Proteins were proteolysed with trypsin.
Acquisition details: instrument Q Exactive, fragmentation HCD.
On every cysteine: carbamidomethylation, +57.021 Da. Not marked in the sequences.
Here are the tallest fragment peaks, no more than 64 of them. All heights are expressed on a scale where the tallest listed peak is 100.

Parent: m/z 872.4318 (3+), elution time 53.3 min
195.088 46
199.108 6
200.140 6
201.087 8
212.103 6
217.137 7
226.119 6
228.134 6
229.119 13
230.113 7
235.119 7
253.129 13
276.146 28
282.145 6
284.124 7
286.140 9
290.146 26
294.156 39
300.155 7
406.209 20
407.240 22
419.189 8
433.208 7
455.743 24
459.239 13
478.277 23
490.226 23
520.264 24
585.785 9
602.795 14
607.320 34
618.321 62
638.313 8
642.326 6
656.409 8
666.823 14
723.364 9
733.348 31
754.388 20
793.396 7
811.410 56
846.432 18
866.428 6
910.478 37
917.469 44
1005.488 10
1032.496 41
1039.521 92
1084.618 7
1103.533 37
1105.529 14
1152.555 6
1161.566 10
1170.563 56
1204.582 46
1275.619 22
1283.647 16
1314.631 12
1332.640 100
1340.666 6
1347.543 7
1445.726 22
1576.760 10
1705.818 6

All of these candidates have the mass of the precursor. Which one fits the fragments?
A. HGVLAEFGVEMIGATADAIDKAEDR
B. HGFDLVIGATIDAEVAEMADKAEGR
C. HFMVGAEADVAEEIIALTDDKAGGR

Answer: A (HGVLAEFGVEMIGATADAIDKAEDR). Matches (b and y ions) = 38 for A, 4 for B and 0 for C.

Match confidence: 99%
Interpreted peaks: 195.09 = b2, 200.14 = int. KA, 201.09 = int. AE, 212.10 = int. GAT-H2O, 229.12 = int. VE, 230.11 = int. GAT, 276.15 = b3-H2O, 286.14 = int. GVE, 290.15 = y2, 294.16 = b3, 300.16 = int. DAI, 406.21 = b8^2, 407.24 = b4, 419.19 = y3, 433.21 = int. EFGV, 455.74 = b9^2, 459.24 = y8^2, 478.28 = b5, 490.23 = y4, 520.26 = b10^2, 585.79 = b11^2, 602.80 = y11^2, 607.32 = b6, 618.32 = y5, 638.31 = y12^2, 642.33 = b12^2, 666.82 = y13^2, 723.36 = y14^2, 733.35 = y6, 754.39 = b7, 793.40 = b8-H2O, 811.41 = b8, 846.43 = y7, 866.43 = precursor-H2O^3, 910.48 = b9, 917.47 = y8, 1032.50 = y9, 1039.52 = b10, 1103.53 = y10, 1152.56 = b11-H2O, 1161.57 = y22^2, 1170.56 = b11, 1204.58 = y11, 1275.62 = y12, 1283.65 = b12, 1314.63 = y13-H2O, 1332.64 = y13, 1340.67 = b13, 1445.73 = y14, 1576.76 = y15, 1705.82 = y16